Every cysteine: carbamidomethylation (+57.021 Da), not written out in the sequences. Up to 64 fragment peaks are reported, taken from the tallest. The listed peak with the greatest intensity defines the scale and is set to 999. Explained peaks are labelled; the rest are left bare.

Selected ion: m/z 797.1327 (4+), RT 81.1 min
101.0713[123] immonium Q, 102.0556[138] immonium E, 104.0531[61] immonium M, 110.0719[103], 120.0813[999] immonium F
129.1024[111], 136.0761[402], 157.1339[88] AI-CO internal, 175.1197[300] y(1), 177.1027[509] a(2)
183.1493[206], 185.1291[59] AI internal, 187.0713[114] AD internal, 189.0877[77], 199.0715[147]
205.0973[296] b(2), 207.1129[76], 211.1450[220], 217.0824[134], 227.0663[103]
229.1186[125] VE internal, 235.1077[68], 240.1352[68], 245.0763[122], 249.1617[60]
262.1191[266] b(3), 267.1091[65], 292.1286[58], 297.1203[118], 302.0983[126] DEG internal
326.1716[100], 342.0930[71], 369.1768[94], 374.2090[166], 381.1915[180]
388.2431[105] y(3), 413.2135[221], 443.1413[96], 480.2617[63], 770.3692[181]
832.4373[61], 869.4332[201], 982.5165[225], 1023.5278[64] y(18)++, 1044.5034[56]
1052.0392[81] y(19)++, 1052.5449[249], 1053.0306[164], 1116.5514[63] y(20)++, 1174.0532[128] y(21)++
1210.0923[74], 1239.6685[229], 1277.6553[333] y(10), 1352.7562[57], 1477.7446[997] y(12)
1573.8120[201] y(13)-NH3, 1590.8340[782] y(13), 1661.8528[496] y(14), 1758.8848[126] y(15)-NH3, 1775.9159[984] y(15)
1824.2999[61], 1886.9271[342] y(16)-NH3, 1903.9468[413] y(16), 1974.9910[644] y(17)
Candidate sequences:
* GFGFVEMADEGAAQNAIAELNEKEFEGRR (0.99)
Theoretical neutral mass: 3184.4884 Da; Precursor mass error: +4.2 ppm; Cleavages seen: 15 of 28; From protein: RRM domain-containing protein (HMPREF9195_00380, A0AA87TFL9); Protein positions: 45-73; Precursor neutral mass: 3184.502 Da
Probably mixed in: EDDTSDPLYIGSLIVEDIHEK, 3+, precursor 796.72. Ions: b(2) 245.0763, y(3) 413.2135, y(6) 770.3692, y(7) 869.4332, y(8) 982.5165, y(11) 1239.6685

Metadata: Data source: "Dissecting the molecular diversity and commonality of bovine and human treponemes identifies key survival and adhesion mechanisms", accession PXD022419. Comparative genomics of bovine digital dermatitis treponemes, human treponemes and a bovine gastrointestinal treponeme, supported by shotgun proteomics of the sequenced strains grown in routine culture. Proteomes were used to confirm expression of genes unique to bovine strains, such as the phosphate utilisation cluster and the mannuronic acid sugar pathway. Cell pellets lysed in SDS/DTT with heating and sonication, FASP digestion with trypsin, desalted; nanoLC on a 50 cm C18 column with a 90 min gradient; Q Exactive data-dependent top-10 HCD. Sample conditions: material: cell pellet. Enzyme used for proteolysis: trypsin. The peptides were measured on Q Exactive.